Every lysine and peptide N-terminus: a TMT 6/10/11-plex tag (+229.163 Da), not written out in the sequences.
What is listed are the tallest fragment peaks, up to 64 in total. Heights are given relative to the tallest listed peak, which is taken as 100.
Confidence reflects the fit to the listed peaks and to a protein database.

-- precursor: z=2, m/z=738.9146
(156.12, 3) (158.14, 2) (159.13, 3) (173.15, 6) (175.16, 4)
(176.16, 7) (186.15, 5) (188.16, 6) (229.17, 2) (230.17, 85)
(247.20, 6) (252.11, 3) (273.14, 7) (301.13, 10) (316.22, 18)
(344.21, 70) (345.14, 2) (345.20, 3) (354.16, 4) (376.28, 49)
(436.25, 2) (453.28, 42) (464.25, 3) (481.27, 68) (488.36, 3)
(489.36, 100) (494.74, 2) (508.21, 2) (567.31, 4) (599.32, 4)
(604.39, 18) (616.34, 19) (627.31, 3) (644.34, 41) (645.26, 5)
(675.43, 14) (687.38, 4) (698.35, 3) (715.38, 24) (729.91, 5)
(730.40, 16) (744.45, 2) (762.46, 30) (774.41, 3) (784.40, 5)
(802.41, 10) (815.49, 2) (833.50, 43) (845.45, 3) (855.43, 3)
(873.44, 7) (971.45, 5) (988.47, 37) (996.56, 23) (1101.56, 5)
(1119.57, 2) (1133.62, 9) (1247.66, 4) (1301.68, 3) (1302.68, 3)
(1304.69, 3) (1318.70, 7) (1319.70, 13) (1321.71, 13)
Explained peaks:
376.28: y_1 +K
489.36: y_2 +I
604.39: y_3 +D
675.43: y_4 +A
762.46: y_5 +S
833.50: y_6 +A
996.56: y_7 +Y
1133.62: y_8 +H
567.31: y_8²⁺
344.21: b_1 +N
481.27: b_2 +H
644.34: b_3 +Y
715.38: b_4 +A
802.41: b_5 +S
873.44: b_6 +A
988.47: b_7 +D
494.74: b_7²⁺
1101.56: b_8 +I
744.45: y_5-H2O
815.49: y_6-H2O
464.25: b_2-NH3
627.31: b_3-NH3
698.35: b_4-NH3
784.40: b_5-H2O
855.43: b_6-H2O
971.45: b_7-NH3
316.22: a_1
453.28: a_2
616.34: a_3
687.38: a_4
774.41: a_5
845.45: a_6
729.91: precursor-H2O²⁺
730.40: precursor-NH3²⁺
273.14: int(HY-CO)
301.13: int(HY)
345.14: int(ASAD)
230.17: whole tag
Rank 1: NHYASADIK, probability 99%
Modified residues: only the fixed ones | Elemental formula: C60[13C]8H107N15[15N]2O19 | Monoisotopic mass: 1475.8138 Da | Explained intensity: 87% | Residues whose order the peaks leave open: none

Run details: Organism: Drosophila melanogaster. Digestion of the proteins employed trypsin. Fragmentation was carried out by HCD, with Orbitrap Fusion as the instrument.